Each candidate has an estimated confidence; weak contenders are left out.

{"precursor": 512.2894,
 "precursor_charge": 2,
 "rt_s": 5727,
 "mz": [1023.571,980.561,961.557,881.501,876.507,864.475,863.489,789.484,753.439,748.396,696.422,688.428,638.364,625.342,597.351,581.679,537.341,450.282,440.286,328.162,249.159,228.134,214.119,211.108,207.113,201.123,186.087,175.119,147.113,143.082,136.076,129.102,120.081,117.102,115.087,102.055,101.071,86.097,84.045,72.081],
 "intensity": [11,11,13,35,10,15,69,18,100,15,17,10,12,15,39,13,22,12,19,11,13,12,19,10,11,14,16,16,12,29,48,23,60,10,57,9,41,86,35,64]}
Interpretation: (carb)-VQGVFFRK, good
Mods: carbamylation on the N-terminus
Elemental formula: C48H74N14O11
Precursor mass error: -1.9 ppm
Matched intensity: 55%
Cleavages seen: 6 of 7
Taxon: Rattus norvegicus
Observed mass: 1022.564 Da
Marked peaks: 147.113 is y1; 450.282 is y3; 597.351 is y4; 696.422 is y5; 753.439 is y6; 881.501 is y7; 143.082 is b1; 328.162 is b3; 129.102 is y1-18; 864.475 is y7-17; 115.087 is a1; 1023.571 is precursor; 186.087 is internal QG; 72.081 is immonium V; 84.045 is immonium Q-17; 101.071 is immonium Q; 120.081 is immonium F

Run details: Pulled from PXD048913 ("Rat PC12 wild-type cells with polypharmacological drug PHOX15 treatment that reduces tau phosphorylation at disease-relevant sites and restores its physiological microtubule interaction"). Sample origin: Rattus norvegicus. Protease for the digest: trypsin. These spectra were measured on Q Exactive.